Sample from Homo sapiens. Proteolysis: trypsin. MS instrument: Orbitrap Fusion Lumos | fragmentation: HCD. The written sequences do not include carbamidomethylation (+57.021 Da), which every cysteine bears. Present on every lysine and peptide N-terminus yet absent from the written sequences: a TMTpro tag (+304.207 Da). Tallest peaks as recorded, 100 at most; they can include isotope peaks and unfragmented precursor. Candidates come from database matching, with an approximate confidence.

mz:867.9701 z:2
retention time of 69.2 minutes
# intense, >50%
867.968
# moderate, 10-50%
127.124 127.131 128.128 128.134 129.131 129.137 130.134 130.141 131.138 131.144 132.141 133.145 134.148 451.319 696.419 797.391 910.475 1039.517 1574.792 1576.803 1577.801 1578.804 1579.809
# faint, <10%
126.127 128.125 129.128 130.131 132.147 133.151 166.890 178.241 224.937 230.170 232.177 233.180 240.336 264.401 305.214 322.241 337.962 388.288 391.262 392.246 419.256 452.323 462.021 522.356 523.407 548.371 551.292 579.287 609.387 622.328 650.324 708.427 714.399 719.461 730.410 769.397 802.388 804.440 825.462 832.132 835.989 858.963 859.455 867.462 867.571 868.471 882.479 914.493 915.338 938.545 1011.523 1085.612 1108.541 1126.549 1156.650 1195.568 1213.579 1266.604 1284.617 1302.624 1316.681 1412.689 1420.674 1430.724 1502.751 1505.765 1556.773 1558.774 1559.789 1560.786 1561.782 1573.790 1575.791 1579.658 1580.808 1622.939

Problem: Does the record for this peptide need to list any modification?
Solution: No, nothing to report.

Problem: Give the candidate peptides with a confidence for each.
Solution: {"NCAFLESSAK": "99%"}

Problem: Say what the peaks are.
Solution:
| m/z | ion |
|---|---|
| 126.127 | reporter |
| 127.124 | reporter |
| 127.131 | reporter |
| 128.125 | reporter |
| 128.128 | reporter |
| 128.134 | reporter |
| 129.128 | reporter |
| 129.131 | reporter |
| 129.137 | reporter |
| 130.131 | reporter |
| 130.134 | reporter |
| 130.141 | reporter |
| 131.138 | reporter |
| 131.144 | reporter |
| 132.141 | reporter |
| 132.147 | reporter |
| 133.145 | reporter |
| 133.151 | reporter |
| 134.148 | reporter |
| 305.214 | cleaved tag |
| 391.262 | a1 |
| 419.256 | b1 |
| 451.319 | y1 |
| 452.323 | y1 13C |
| 522.356 | y2 |
| 551.292 | a2 |
| 579.287 | b2 |
| 609.387 | y3 |
| 622.328 | a3 |
| 650.324 | b3 |
| 696.419 | y4 |
| 769.397 | a4 |
| 797.391 | b4 |
| 825.462 | y5 |
| 858.963 | p-H2O^2 |
| 859.455 | p-NH3^2 |
| 867.968 | p^2 |
| 868.471 | p^2 13C |
| 882.479 | a5 |
| 910.475 | b5 |
| 938.545 | y6 |
| 1011.523 | a6 |
| 1039.517 | b6 |
| 1085.612 | y7 |
| 1108.541 | b7-H2O |
| 1126.549 | b7 |
| 1156.650 | y8 |
| 1195.568 | b8-H2O |
| 1213.579 | b8 |
| 1266.604 | b9-H2O |
| 1284.617 | b9 |
| 1316.681 | y9 |

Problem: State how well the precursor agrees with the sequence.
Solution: The calculated m/z equals 867.9707; accordingly, the error equals -0.6 ppm.